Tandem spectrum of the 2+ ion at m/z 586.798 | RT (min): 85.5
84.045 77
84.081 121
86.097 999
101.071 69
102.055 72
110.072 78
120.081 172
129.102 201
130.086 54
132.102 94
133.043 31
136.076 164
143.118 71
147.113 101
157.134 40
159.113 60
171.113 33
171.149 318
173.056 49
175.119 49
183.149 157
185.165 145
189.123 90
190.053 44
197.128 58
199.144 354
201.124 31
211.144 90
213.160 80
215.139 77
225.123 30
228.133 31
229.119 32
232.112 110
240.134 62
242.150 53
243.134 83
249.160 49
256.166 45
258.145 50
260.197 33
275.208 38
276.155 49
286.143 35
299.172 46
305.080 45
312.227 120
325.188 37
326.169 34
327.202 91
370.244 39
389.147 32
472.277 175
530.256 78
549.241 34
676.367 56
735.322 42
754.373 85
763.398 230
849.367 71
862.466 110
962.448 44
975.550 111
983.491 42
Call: IPLNWVC(cam)DR
Confidence: strong, 90%
Chemical formula: C52H81N15O14S
Monoisotopic mass: 1171.5808 Da
Explained intensity: 26%
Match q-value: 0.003
Protein: Uncharacterized protein (NEMVEDRAFT_v1g107027, A7S6X5)
Position in protein: 156-164
Protein's organism: Nematostella vectensis
Residues the ladder does not order: V6-D8
Assignments: 86.10 imm L/I | 133.04 imm C(cam) | 175.12 y1 | 183.15 a2 | 211.14 b2 | 325.19 PLN internal | 530.26 y8++ | 549.24 y4 | 735.32 y5 | 849.37 y6 | 962.45 y7

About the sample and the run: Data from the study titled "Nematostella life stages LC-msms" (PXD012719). Sample organism: Nematostella vectensis. Digestion enzyme: trypsin. Peptides were fragmented with HCD and the spectra were recorded on Q Exactive.